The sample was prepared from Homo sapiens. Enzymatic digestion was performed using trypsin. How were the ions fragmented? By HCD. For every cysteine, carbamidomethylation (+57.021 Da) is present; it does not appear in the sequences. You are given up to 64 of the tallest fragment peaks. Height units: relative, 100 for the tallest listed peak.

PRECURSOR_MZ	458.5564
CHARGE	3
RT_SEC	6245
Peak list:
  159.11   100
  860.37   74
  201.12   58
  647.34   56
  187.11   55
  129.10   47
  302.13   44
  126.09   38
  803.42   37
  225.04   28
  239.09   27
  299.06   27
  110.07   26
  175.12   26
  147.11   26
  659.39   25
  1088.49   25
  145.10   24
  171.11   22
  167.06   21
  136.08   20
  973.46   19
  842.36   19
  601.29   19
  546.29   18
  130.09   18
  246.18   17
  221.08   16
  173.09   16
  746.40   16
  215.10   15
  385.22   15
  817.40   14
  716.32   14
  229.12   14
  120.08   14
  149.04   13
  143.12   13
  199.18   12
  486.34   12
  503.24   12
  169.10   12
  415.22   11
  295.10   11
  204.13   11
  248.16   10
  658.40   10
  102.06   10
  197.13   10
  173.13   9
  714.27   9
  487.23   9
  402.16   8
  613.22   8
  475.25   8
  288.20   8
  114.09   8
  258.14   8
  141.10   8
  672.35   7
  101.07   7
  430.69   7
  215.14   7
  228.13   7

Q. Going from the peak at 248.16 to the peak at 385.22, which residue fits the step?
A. Subtraction gives 137.06, which matches the residue mass of histidine (H) (137.06).

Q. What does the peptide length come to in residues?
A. 13 residues.

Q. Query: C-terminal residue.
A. Lysine, symbol K.

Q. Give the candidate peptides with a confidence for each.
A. VSVDLGSDSEHTK
Conf.: almost certain, 99%

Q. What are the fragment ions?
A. 147.11 is y1 | 248.16 is y2 | 385.22 is y3 | 601.29 is y5 | 716.32 is y6 | 860.37 is y8 | 430.69 is y8++ | 973.46 is y9 | 487.23 is y9++ | 1088.49 is y10 | 187.11 is b2 | 129.10 is y1-H2O | 130.09 is y1-NH3 | 842.36 is y8-H2O | 169.10 is b2-H2O | 159.11 is a2 | 258.14 is int. LGS | 302.13 is int. SVD | 415.22 is int. SVDL | 102.06 is imm(E) | 110.07 is imm(H)